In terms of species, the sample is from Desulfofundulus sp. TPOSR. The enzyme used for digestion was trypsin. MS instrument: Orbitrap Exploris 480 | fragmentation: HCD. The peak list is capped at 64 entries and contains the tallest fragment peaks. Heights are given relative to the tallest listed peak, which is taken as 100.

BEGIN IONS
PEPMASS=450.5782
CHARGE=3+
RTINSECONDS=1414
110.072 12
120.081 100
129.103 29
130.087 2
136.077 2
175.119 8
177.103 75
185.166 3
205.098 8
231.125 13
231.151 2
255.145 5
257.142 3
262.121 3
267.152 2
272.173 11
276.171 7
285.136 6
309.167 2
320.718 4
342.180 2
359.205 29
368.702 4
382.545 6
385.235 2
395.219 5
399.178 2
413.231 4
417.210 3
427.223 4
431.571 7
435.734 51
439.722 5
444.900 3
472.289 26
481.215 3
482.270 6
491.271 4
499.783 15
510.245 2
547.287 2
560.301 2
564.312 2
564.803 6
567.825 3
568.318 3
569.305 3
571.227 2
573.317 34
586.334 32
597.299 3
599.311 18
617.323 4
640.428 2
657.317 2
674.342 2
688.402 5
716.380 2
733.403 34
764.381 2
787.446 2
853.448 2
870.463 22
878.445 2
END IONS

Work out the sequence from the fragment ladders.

The uncharged mass of the precursor at m/z 450.5782 (3+) is 1348.713 Da.

Reading the y ions from the C-terminus, with water plus a proton (19.018) as the start:
y1 175.119: +156.101 = R
y2 272.173: +97.054 = P
y3 359.205: +87.032 = S
y4 472.289: +113.084 = L/I
y5 586.334: +114.045 = N
y6 733.403: +147.069 = F
y7 870.463: +137.060 = H
Intact peptide (MH+) less the final y ion: 479.26 = an unresolved gap

b-ion series, N-terminus onward, starting at 1.007 (a proton):
b2 205.098: +204.091 = a mass that would fit F + G
b 617.323: +412.225 = an unresolved gap

From b 205.098, y 870.463 and the neutral mass: 275.17 = a mass that would fit F + K

Result: <204.091><275.17>HFNLSPR, incomplete where a mass is shown. Any L could be I.

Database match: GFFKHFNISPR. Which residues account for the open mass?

204.091 Da is GF, whose residues add up to 204.090.
275.17 Da is FK, whose residues add up to 275.163.
Total: 1348.704 Da calculated, 1348.713 Da from the precursor.

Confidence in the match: 99%
Matched peaks:
| m/z | ion |
|---|---|
| 120.081 | immonium F |
| 177.103 | a2 |
| 435.734 | y7²⁺ |
| 573.317 | y9²⁺ |
| 733.403 | y6 |
| 586.334 | y5 |
| 359.205 | y3 |
| 472.289 | y4 |
| 870.463 | y7 |
| 599.311 | b5-H2O |
| 499.783 | y8²⁺ |
| 110.072 | immonium H |
| 272.173 | y2 |
| 175.119 | y1 |
| 205.098 | b2 |
| 276.171 | int FK |
| 431.571 | y10³⁺ |
| 382.545 | y9³⁺ |
| 285.136 | int HF |
| 564.803 | y9-NH3²⁺ |
| 439.722 | b7²⁺ |
| 255.145 | y2-NH3 |
| 617.323 | b5 |
| 413.231 | int FKH |
| 491.271 | y8-NH3²⁺ |
| 427.223 | y7-NH3²⁺ |
| 569.305 | y5-NH3 |
| 262.121 | int FN |
| 257.142 | int HF-CO |
| 444.900 | precursor-NH3³⁺ |
| 568.318 | y5-H2O |
| 399.178 | int HFN |
| 716.380 | y6-NH3 |
| 560.301 | int FFKH |
| 564.312 | y9-H2O²⁺ |
| 342.180 | y3-NH3 |
| 309.167 | b5²⁺ |